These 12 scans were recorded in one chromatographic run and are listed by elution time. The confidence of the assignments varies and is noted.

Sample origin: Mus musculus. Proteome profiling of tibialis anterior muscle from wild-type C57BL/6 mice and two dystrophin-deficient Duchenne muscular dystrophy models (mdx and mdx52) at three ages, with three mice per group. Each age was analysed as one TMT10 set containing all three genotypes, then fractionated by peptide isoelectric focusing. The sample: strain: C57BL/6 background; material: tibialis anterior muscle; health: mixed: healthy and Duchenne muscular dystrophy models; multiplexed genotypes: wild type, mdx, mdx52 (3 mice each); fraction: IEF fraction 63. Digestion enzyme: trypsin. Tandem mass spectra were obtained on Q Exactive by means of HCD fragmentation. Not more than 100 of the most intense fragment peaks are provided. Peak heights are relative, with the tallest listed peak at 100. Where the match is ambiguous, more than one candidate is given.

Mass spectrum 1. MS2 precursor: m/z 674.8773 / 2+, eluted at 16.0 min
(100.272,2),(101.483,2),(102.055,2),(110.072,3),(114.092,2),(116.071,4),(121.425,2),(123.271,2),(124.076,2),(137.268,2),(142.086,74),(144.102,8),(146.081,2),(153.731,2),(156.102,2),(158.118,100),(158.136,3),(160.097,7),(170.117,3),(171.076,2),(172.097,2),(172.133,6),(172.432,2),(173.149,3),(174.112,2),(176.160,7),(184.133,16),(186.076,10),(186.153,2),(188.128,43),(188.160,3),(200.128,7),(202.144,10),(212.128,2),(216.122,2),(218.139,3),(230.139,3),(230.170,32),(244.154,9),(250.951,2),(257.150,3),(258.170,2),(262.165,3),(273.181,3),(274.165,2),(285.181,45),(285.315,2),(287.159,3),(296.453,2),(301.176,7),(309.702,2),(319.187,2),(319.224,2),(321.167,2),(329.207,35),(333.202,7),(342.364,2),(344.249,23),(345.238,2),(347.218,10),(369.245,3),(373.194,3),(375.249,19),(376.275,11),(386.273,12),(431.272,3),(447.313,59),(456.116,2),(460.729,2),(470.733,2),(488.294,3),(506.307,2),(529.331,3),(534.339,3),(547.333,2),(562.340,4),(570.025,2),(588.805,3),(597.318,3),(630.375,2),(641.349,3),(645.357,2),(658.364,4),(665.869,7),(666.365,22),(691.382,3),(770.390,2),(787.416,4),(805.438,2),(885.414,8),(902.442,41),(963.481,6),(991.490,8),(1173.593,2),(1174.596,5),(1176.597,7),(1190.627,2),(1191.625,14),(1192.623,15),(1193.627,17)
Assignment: (tmt)-RE(me)EEDAK(tmt)
Estimated probability: 0.80
Alternative assignments: (tmt)-REE(me)EDAK(tmt) (prob. 0.05)
The peaks do not settle the modification site.
Explained peaks (first sequence):
Imm-E	102.055
whole tag	230.170
y1	376.275
b1	386.273
y2	447.313
b2	529.331
y3	562.340
a3	630.375
b3-17	641.349
precursor-18(2+)	665.869
precursor-17(2+)	666.365
y4	691.382
b4-17	770.390
b4	787.416
b5-17	885.414
b5	902.442
y6	963.481

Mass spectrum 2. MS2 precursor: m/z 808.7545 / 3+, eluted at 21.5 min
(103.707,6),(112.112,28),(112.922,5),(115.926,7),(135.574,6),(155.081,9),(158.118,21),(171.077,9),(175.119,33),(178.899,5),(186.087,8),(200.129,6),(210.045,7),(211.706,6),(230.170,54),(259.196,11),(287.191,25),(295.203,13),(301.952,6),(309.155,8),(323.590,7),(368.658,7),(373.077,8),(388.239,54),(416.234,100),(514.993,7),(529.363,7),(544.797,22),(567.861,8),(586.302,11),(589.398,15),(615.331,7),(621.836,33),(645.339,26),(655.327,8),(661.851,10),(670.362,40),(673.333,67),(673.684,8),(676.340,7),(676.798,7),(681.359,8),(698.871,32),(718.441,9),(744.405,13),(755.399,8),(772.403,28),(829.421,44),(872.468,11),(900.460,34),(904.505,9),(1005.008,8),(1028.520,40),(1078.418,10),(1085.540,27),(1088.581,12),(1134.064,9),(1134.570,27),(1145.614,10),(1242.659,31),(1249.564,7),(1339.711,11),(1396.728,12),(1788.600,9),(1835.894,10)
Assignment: (tmt)-GEP(ox)GSVGAQGPPGPSGEEGK(tmt)R
Estimated probability: 0.75
Explained peaks:
internal-GP	155.081
internal-P(ox)G	171.077
y1	175.119
internal-QG	186.087
whole tag	230.170
a1	259.196
b1	287.191
y3(2+)	295.203
internal-GPPG	309.155
a2	388.239
b2	416.234
y8(2+)	544.797
b4	586.302
y3	589.398
y10(2+)	621.836
a5	645.339
b5-18	655.327
y11-17(2+)	661.851
y11(2+)	670.362
b5	673.333
y12(2+)	698.871
y4	718.441
a6	744.405
b6	772.403
b7	829.421
a8	872.468
b8	900.460
y6	904.505
y19(2+)	1005.008
b9	1028.520
b10	1085.540
y8	1088.581
y9	1145.614
y10	1242.659
y11	1339.711
y12	1396.728

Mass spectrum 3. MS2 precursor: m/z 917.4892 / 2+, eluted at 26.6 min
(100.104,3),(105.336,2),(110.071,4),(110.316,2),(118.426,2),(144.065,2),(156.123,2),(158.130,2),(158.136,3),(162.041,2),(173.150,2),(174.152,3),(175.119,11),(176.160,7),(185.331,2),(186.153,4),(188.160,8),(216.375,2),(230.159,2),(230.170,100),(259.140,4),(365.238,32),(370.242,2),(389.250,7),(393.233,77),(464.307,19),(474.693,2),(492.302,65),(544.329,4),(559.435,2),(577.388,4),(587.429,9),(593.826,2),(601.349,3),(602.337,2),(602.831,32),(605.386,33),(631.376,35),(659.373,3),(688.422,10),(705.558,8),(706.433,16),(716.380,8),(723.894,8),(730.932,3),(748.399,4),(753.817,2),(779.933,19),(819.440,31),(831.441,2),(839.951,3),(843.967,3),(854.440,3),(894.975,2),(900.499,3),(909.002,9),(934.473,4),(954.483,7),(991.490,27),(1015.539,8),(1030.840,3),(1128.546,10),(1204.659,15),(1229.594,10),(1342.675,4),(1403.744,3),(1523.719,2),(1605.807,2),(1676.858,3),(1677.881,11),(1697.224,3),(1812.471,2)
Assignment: (tmt)-YVITHGDAK(tmt)DQE
Estimated probability: 0.99
Formula: C75[13C]8H130N18[15N]2O26 | Backbone bonds with an ion: 10 of 11 | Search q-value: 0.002
Explained peaks:
Imm-H	110.071
whole tag	230.170
a1	365.238
b1	393.233
a2	464.307
b2	492.302
internal-DAK(tmt)	544.329
a3	577.388
internal-K(tmt)DQ	601.349
b3	605.386
b4-18	688.422
b4	706.433
y4	748.399
b10(2+)	779.933
y5	819.440
b11(2+)	843.967
y6	934.473
y7	991.490
b7	1015.539
y8	1128.546
y9	1229.594
y10	1342.675

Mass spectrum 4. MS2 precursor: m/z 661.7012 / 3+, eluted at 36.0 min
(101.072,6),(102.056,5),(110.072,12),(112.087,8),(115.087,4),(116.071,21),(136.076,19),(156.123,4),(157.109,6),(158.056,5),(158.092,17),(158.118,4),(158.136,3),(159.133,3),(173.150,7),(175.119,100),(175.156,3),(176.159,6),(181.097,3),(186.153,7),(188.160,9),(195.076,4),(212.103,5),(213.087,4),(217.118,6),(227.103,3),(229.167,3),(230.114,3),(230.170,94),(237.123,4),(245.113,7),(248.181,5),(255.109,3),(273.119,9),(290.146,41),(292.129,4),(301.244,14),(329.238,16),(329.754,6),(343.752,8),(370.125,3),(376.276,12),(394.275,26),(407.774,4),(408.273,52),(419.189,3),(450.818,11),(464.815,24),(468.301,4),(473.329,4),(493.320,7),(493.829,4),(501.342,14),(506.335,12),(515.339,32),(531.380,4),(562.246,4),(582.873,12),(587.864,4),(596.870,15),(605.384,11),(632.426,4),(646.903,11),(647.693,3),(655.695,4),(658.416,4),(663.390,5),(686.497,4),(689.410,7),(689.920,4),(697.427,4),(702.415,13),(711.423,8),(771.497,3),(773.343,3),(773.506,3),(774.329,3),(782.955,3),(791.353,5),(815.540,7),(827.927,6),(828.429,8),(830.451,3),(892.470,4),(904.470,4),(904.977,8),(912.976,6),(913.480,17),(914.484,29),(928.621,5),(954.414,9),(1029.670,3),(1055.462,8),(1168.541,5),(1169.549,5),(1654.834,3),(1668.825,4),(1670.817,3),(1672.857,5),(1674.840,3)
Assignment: (tmt)-VK(tmt)ELTYQTE(me)EDR
Estimated probability: 0.85
Formula: C81[13C]8H145N19[15N]2O29 | Backbone bonds with an ion: 10 of 11 | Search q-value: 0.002
Explained peaks:
Imm-Q	101.072
Imm-E	102.056
Imm-R-17	112.087
Imm-Y	136.076
y1-18	157.109
y1-17	158.092
y1	175.119
internal-QT-18	212.103
internal-TE(me)-28	217.118
internal-TE(me)-18	227.103
internal-QT	230.114
whole tag	230.170
internal-TE(me)	245.113
y2-17	273.119
y2	290.146
internal-YQ	292.129
a1	301.244
b1	329.238
b2(2+)	343.752
b3(2+)	408.273
y3	419.189
b4(2+)	464.815
b5-18(2+)	506.335
b5(2+)	515.339
y4	562.246
b6-18(2+)	587.864
b6(2+)	596.870
precursor-18(3+)	655.695
b2	686.497
b8-18(2+)	702.415
b8(2+)	711.423
y6-18	773.343
y6-17	774.329
b9(2+)	782.955
y6	791.353
b3	815.540
y11(2+)	827.927
y11(2+)+i	828.429
b4	928.621
y7	954.414
b5	1029.670
y8	1055.462
y9	1168.541
y9+i	1169.549
y11	1654.834

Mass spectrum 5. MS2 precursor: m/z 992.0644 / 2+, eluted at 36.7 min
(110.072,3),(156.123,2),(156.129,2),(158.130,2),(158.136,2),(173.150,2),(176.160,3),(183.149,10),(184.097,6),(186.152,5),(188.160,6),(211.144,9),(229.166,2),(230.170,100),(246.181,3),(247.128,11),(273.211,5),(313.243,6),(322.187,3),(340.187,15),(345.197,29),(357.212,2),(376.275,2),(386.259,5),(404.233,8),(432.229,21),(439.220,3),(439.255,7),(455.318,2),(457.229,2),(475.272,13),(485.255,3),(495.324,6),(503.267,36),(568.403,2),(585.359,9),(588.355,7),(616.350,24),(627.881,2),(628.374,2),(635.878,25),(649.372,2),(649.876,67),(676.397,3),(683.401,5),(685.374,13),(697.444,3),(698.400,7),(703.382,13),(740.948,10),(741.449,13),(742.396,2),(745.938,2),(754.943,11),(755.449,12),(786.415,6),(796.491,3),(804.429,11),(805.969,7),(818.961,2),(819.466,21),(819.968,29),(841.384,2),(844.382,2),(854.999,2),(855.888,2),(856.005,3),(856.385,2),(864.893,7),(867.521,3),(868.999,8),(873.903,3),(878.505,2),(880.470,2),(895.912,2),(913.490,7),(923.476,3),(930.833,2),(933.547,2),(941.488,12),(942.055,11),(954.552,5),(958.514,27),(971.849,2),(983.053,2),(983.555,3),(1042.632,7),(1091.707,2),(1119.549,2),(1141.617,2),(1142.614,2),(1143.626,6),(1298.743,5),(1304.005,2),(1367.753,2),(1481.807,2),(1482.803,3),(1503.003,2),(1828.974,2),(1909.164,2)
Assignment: (tmt)-DSALSTHK(succ)PIEVK(tmt)
Estimated probability: 0.75
Explained peaks:
Imm-H	110.072
whole tag	230.170
internal-PIE	340.187
b1	345.197
y1	376.275
a2	404.233
b2	432.229
internal-K(succ)PI	439.255
a3	475.272
b3-18	485.255
b3	503.267
a4	588.355
b4	616.350
b5-18	685.374
b5	703.382
b6-18	786.415
b6	804.429
y12(2+)	819.968
a7	913.490
b7-18	923.476
b7	941.488
precursor-18(2+)	983.053
precursor-17(2+)	983.555
y6	1042.632

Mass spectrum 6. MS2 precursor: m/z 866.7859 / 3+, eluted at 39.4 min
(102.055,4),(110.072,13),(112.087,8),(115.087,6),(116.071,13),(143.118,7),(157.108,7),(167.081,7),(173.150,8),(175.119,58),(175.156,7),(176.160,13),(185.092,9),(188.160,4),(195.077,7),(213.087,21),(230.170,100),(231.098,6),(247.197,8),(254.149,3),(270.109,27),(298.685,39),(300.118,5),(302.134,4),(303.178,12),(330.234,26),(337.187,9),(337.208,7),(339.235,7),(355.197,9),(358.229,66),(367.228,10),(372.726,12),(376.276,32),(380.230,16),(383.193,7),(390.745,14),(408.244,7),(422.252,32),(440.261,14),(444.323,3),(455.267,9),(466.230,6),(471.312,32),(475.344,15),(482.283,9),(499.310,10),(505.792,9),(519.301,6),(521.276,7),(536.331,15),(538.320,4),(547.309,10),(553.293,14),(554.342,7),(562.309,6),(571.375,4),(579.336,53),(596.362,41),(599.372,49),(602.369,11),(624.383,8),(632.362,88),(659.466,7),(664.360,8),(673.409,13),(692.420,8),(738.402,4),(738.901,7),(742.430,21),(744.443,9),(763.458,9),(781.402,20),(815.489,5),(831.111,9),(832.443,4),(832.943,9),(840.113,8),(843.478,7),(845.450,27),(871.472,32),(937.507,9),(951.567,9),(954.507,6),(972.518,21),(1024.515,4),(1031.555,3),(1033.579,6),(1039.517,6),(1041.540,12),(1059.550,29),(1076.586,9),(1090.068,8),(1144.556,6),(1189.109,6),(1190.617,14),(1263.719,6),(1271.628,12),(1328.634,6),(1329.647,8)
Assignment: (tmt)-QLQE(me)ETSPDGIM(ox)TEALPPARR
Estimated probability: 0.90
Formula: C107[13C]4H185N30[15N]O38S | Backbone bonds with an ion: 14 of 20 | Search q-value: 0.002
Explained peaks:
Imm-E	102.055
Imm-R-17	112.087
y1-18	157.108
y1	175.119
whole tag	230.170
internal-PDG	270.109
y5(2+)	298.685
internal-SPD	300.118
internal-TEA	302.134
a1	330.234
b1	358.229
internal-PDGI	383.193
y7(2+)	390.745
internal-PPAR	422.252
y8(2+)	455.267
b2	471.312
y4-17	482.283
y4	499.310
y9(2+)	505.792
a3	571.375
y5-17	579.336
y5	596.362
b3	599.372
y12-64(2+)	632.362
y12(2+)	664.360
y6-17	692.420
b4	742.430
y7-17	763.458
a5	843.478
precursor-64(3+)	845.450
b5	871.472
b6-18	954.507
b6	972.518
a7	1031.555
b7-18	1041.540
b7	1059.550
y12-64	1263.719
b9	1271.628

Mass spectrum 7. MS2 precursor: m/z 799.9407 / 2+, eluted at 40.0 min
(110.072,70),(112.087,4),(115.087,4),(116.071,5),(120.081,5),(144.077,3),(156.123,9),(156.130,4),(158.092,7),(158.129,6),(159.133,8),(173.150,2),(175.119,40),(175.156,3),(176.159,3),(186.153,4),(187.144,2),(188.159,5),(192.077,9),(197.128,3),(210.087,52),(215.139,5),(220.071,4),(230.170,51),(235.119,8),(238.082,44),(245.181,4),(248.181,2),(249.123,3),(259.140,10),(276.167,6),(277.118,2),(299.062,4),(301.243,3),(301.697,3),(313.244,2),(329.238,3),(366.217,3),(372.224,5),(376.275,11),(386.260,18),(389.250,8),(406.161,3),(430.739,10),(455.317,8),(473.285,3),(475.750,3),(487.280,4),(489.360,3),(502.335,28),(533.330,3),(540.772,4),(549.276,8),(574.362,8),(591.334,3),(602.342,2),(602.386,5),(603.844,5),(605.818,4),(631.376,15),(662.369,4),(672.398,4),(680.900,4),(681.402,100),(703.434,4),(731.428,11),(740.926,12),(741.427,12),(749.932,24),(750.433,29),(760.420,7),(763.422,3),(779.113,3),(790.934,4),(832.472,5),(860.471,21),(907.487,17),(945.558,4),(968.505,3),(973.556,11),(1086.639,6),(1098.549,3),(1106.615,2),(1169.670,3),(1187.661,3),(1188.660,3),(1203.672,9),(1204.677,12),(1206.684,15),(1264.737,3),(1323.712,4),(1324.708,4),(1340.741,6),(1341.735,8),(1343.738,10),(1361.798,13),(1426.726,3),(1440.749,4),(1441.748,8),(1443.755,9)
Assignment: (tmt)-HPK(succ)FEEILTR
Estimated probability: 0.90
Formula: C70[13C]4H116N17[15N]O21 | Backbone bonds with an ion: 7 of 9 | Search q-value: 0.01
Explained peaks:
Imm-H	110.072
Imm-R-17	112.087
Imm-F	120.081
y1-17	158.092
y1	175.119
whole tag	230.170
y2-17	259.140
y2	276.167
y3-17	372.224
y3	389.250
internal-FEE	406.161
b5-18(2+)	475.750
y4	502.335
b6(2+)	549.276
b7(2+)	605.818
y5	631.376
y6	760.420
precursor-18(2+)	790.934
y7	907.487
b5	968.505
b8	1323.712
b8+i	1324.708

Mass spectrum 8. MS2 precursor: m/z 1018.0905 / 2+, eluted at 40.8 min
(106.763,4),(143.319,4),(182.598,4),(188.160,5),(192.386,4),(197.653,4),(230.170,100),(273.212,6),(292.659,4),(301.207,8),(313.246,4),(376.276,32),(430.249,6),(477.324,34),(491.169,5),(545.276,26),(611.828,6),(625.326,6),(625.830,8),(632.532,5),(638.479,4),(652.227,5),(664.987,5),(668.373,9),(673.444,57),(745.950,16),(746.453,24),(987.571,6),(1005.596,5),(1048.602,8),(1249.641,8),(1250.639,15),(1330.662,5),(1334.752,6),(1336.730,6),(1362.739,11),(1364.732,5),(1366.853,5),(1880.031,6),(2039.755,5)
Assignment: (tmt)-AEDK(tmt)EW(diox)IPVTK(tmt)
Estimated probability: 0.90
Formula: C84[13C]12H154N17[15N]3O27 | Backbone bonds with an ion: 7 of 10 | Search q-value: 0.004
Explained peaks:
whole tag	230.170
a1	273.212
b1	301.207
y1	376.276
b2	430.249
y2	477.324
b3	545.276
b6(2+)	625.326
b6(2+)+i	625.830
y4	673.444
y8(2+)	745.950
y8(2+)+i	746.453
y6-17	987.571
b6	1249.641
b7	1362.739

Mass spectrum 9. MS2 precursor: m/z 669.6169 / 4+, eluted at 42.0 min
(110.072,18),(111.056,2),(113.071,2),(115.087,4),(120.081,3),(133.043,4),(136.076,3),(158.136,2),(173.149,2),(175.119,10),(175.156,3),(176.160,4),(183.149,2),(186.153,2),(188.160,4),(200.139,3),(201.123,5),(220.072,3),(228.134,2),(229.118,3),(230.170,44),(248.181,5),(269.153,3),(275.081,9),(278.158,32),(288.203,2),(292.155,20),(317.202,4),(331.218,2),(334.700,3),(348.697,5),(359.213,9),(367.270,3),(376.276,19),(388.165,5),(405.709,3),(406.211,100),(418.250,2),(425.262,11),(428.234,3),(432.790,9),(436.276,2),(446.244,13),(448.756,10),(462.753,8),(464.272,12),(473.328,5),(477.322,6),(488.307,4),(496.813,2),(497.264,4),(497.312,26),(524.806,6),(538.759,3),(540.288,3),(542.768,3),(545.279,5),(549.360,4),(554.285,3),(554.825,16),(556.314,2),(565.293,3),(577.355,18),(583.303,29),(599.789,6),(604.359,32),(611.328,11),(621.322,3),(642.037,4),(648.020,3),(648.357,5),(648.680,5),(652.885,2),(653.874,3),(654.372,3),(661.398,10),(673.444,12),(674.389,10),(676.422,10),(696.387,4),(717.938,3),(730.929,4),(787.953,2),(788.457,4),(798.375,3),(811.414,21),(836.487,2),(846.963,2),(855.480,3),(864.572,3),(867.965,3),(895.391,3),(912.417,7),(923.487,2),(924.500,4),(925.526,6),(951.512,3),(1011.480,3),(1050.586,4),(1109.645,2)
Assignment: (tmt)-ESHLDIC(cam)N(deam)LRVDEMK(tmt)K(tmt)
Estimated probability: 0.60
Alternative assignments: (tmt)-ESHLDIC(cam)NLRVDEMK(tmt)K(tmt) picked at isotope +1 (prob. 0.25)
Either deamidation, or the instrument picked a heavier isotope.
Explained peaks (first sequence):
Imm-H	110.072
Imm-C(cam)	133.043
internal-LD-28	201.123
internal-LD	229.118
whole tag	230.170
b3(2+)	292.155
a1	331.218
b4(2+)	348.697
b1	359.213
y2(2+)	367.270
y1	376.276
b5(2+)	406.211
a2	418.250
b2-18	428.234
y3(2+)	432.790
b2	446.244
b6(2+)	462.753
y4-18(2+)	488.307
y4(2+)	497.312
b7(2+)	542.768
y5(2+)	554.825
b3-18	565.293
b3	583.303
y6(2+)	604.359
b4	696.387
y9-17(2+)	787.953
y9-17(2+)+i	788.457
b5	811.414
y3	864.572
y10-17(2+)	867.965
b6	924.500

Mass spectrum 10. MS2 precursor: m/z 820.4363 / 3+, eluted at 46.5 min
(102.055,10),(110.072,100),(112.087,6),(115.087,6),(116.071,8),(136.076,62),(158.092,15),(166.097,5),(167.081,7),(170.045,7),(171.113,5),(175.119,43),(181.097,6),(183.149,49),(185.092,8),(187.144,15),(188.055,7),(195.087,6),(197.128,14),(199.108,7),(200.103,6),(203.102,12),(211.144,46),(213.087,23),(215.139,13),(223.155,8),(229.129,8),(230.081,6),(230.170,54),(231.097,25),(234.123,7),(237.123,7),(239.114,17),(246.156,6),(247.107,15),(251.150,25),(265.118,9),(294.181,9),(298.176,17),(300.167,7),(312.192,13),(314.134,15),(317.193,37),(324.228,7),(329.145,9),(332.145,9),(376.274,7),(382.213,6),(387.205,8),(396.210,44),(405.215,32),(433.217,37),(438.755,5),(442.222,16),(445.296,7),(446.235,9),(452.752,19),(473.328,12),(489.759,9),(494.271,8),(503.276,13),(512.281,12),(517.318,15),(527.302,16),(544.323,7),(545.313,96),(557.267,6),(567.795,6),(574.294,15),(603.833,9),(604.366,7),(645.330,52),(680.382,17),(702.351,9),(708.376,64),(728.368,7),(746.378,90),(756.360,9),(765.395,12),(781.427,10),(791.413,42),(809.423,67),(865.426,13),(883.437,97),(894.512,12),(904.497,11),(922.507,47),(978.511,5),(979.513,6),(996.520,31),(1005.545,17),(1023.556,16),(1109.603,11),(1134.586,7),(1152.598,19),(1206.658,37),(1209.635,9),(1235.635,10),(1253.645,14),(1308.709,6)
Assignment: (tmt)-SK(succ)YTLTETPLLHTAQEAAR
Estimated probability: 0.90
Formula: C105[13C]4H176N27[15N]O36 | Backbone bonds with an ion: 17 of 18 | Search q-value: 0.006
Explained peaks:
Imm-E	102.055
Imm-H	110.072
Imm-R-17	112.087
Imm-Y	136.076
y1-17	158.092
internal-TP-28	171.113
y1	175.119
internal-TP-18	181.097
internal-PL-28	183.149
internal-TL-28	187.144
internal-TL-18	197.128
internal-TP	199.108
internal-AQ	200.103
internal-TE-28	203.102
internal-PL	211.144
internal-TE-18	213.087
internal-TL	215.139
internal-LH-28	223.155
y2-17	229.129
whole tag	230.170
internal-TE	231.097
internal-YT-28	237.123
internal-HT	239.114
y2	246.156
internal-YT-18	247.107
internal-LH	251.150
internal-YT	265.118
internal-TPL-18	294.181
y3-17	300.167
internal-TPL	312.192
internal-TET-18	314.134
y3	317.193
internal-PLL	324.228
internal-AQE	329.145
internal-TET	332.145
b4-18(2+)	396.210
b4(2+)	405.215
y8-18(2+)	433.217
y8(2+)	442.222
y4	446.235
b5-18(2+)	452.752
y9-18(2+)	489.759
b6-18(2+)	503.276
b6(2+)	512.281
a2	517.318
b2-18	527.302
b2	545.313
y5-17	557.267
b7-18(2+)	567.795
y5	574.294
y11(2+)	603.833
y6	645.330
a3	680.382
b3	708.376
y7-18	728.368
y7	746.378
a4	781.427
b4-18	791.413
b4	809.423
y8-18	865.426
y8	883.437
a5	894.512
b5-18	904.497
b5	922.507
y9-18	978.511
y9-18+i	979.513
y9	996.520
b6-18	1005.545
b6	1023.556
y10	1109.603
b7-18	1134.586
b7	1152.598
y11	1206.658
b8-18	1235.635
b8	1253.645

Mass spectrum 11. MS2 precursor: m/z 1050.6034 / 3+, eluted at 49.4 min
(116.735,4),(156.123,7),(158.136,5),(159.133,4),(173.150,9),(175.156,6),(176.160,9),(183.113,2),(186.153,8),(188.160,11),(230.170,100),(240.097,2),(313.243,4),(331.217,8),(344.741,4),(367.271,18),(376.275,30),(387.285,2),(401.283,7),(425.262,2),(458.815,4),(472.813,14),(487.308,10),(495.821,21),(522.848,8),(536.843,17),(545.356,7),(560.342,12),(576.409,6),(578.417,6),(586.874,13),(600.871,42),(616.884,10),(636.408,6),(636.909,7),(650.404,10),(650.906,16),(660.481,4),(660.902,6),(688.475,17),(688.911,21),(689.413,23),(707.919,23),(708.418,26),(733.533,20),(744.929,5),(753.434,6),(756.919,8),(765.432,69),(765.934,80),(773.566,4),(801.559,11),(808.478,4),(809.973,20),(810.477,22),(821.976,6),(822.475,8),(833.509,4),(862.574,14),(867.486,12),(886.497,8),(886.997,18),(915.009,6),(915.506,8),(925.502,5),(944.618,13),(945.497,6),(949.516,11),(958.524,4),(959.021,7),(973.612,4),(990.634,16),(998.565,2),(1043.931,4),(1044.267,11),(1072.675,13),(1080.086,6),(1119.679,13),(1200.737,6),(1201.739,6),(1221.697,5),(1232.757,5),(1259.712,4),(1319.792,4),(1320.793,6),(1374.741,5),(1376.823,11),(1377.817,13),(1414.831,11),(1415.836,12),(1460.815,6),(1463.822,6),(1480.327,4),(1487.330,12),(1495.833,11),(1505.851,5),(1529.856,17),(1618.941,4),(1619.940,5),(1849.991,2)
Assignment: (tmt)-SK(tmt)LEQQVDDLESSLEQEK(tmt)K(tmt)
Estimated probability: 0.50
Explained peaks:
whole tag	230.170
y2(2+)	367.271
y1	376.275
y4-17(2+)	487.308
y4(2+)	495.821
y5(2+)	560.342
y6(2+)	616.884
y2	733.533
y3	862.574
y4-17	973.612
y4	990.634
y5	1119.679
y6	1232.757
y7	1319.792
y7+i	1320.793

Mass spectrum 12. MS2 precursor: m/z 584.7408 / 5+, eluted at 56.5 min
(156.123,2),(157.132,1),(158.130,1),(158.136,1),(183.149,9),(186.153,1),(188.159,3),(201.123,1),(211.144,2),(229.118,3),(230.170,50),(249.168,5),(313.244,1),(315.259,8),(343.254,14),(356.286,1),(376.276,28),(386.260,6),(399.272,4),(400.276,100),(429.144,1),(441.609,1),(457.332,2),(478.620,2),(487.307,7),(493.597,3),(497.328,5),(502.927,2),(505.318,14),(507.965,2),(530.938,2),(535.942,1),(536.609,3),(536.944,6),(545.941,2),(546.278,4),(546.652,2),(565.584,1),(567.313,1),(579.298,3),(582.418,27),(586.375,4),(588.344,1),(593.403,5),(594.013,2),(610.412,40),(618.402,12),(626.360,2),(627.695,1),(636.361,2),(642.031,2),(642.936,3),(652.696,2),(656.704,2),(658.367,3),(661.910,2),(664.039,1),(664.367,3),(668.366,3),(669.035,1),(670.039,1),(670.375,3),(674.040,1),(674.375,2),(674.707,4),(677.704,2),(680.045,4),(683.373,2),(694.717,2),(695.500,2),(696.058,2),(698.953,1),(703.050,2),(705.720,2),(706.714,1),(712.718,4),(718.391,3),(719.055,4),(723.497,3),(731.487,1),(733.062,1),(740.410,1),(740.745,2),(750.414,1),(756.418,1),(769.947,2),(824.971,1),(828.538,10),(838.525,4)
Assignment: (tmt)-IGPILDNSTLQSEVK(tmt)PILEK(tmt) with a potassium ion in place of a proton (+37.956 Da) (unlocalised)
Estimated probability: 0.90
Explained peaks:
internal-PI-28	183.149
internal-LD-28	201.123
internal-PI	211.144
internal-LD	229.118
whole tag	230.170
a1	315.259
b1	343.254
y1	376.276
b2	400.276
internal-VK(tmt)	457.332
y2-18	487.307
b3	497.328
y2	505.318
a4	582.418
y6(2+)	593.403
y11(3+)	594.013
b4	610.412
y3	618.402
y12(3+)	627.695
y7(2+)	642.936
a5	695.500
b5	723.497
y4	731.487
y15(3+)	733.062
y9(2+)	769.947
y10-18(2+)	824.971
y5	828.538
b6	838.525